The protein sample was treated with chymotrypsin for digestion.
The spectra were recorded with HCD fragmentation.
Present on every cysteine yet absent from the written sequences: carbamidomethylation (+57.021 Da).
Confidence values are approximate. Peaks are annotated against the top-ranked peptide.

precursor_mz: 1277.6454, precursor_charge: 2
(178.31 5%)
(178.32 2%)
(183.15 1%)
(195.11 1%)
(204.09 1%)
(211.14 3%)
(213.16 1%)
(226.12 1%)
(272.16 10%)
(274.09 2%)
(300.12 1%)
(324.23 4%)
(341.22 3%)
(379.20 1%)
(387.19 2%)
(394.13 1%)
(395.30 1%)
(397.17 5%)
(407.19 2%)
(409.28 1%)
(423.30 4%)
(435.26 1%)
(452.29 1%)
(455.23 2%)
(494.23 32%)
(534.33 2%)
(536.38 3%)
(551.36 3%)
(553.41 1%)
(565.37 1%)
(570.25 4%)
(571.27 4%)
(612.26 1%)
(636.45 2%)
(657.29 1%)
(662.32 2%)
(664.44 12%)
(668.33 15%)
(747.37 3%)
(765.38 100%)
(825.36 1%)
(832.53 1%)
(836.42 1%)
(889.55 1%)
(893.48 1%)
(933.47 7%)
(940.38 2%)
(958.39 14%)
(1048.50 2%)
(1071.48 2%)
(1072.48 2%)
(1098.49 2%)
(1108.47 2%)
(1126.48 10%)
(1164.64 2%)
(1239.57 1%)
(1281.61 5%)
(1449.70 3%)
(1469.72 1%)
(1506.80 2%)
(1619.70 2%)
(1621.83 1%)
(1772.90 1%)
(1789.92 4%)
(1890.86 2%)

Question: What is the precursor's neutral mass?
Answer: First m/z − 1.00728, then × 2: 2553.276 Da.

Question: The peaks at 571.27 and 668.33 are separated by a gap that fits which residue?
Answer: It works out to 97.06, which fits proline (P) (residue mass 97.05).

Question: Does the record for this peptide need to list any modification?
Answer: Negative.

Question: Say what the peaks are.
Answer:
183.15,PL-28 internal
195.11,PP internal
211.14,PL internal
213.16,b_2
226.12,QP internal
272.16,y_3
300.12,PSD internal
324.23,PLL internal
341.22,b_3
379.20,PPPS internal
387.19,y_4
397.17,PPSD internal
452.29,LQPL internal
455.23,PQTQ internal
494.23,PPPSD internal
534.33,b_5-17
551.36,b_5
570.25,PQTQD internal
571.27,y_6
636.45,a_6
657.29,PQTQDS internal
664.44,b_6
668.33,y_7
747.37,y_8-18
765.38,y_8
836.42,y_9
889.55,b_8
933.47,y_10
1048.50,y_11
1506.80,b_13
1621.83,b_14
1772.90,b_16-17
1789.92,b_16
1890.86,y_18

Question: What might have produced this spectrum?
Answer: VLQPLLPQTQDSWDPAPPPSDPGV
How sure: 0.99

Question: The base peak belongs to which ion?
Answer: That peak, m/z 765.38, is y_8: the last 8 residues (PPPSDPGV), charge 1+.

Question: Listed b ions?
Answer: b2, b3, b5, b6, b8, b13, b14 and b16.